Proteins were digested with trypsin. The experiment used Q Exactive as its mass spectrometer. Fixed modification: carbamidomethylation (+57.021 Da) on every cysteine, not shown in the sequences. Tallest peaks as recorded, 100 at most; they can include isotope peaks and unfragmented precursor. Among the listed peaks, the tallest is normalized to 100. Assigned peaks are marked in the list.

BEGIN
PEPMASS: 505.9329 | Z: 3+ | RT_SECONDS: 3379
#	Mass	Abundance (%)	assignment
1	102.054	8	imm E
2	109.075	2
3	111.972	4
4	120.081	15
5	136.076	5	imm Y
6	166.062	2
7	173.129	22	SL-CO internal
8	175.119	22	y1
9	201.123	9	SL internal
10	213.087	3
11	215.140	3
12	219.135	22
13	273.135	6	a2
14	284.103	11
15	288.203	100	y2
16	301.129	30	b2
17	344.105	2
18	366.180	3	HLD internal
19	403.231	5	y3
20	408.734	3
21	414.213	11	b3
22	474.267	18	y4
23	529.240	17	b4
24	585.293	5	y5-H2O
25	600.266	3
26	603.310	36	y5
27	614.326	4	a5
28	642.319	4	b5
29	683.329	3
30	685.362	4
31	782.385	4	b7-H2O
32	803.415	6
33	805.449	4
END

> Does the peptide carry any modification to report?
No reportable modification.

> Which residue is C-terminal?
Arginine, i.e. R.

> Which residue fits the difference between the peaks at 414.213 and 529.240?
The peaks are 115.027 apart, matching aspartate (D) with residue mass 115.027.

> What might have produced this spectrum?
YHLDLASLEADIR
Confidence: almost certain

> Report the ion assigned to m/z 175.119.
What appears at m/z 175.119 is y1, namely the last residue (R), charge 1+.

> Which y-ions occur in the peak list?
y1, y2, y3, y4 and y5.